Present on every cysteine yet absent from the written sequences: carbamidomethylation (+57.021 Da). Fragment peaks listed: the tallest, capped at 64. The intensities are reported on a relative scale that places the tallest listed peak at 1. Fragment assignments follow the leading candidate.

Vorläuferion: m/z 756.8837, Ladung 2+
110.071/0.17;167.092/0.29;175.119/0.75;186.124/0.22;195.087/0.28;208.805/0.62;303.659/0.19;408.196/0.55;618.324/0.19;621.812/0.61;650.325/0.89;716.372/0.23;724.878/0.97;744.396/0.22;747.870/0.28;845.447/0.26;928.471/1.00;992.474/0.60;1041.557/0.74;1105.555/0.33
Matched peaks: y1 +R (175.119), y7 (744.396), y8 +T (845.447), y9 +M[Oxidation] (992.474), y10 +L (1105.555), y11^2 +H (621.812), y12^2 +G (650.325), b4 (408.196), y10-CH4SO (1041.557), y12-CH4SO^2 (618.324), a2 (186.124), precursor-CH4SO^2 (724.878), precursor-H2O^2 (747.870), int GH-CO (167.092), int GH (195.087), imm H (110.071)
Match: NVGHLM[Oxidation]TNGAVLDR
Assignment confidence: 99%
Elemental formula: C62H105N21O21S
Matched intensity: 78%
Backbone bonds with an ion: 7 of 13
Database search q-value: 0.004
Neutral mass: 1511.753 Da
Order not shown by the fragments: N1-V2, N8-D13

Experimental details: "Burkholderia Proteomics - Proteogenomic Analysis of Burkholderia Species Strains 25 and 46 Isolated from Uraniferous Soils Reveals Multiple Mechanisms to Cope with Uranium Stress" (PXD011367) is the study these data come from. The specimen is from Burkholderia sp. H5.7(2011). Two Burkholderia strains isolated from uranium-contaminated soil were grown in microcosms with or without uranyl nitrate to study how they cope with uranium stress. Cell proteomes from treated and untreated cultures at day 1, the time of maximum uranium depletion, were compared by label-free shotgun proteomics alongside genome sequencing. Conditions of this sample: strain: SRS-46; genome: SAMN08567954; material: cells; treatment: untreated (no uranium); dose: 0 µM uranium; time: 1 day; medium: 4 M medium with 0.04% yeast extract. Protease: trypsin. Analysis was carried out on Q Exactive.